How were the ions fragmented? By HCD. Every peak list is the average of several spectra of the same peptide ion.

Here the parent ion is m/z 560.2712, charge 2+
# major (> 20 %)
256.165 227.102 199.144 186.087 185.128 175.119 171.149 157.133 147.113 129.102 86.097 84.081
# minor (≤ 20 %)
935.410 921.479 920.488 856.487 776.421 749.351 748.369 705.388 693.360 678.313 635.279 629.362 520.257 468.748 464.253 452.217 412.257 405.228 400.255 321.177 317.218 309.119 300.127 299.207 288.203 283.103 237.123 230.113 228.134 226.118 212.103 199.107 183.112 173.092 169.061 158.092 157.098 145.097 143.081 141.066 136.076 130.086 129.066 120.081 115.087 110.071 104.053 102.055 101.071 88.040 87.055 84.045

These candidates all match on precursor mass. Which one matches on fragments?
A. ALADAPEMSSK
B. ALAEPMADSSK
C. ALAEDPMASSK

A fits best.

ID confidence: confident
What each peak is: 147.113 y1, 321.177 y3, 452.217 y4, 678.313 y6, 749.351 y7, 935.410 y9, 185.128 b2, 256.165 b3, 129.102 y1-H2O, 130.086 y1-NH3, 157.133 a2, 84.045 Imm-E-H2O, 84.081 Imm-K-NH3, 86.097 Imm-L/I, 88.040 Imm-D, 102.055 Imm-E, 104.053 Imm-M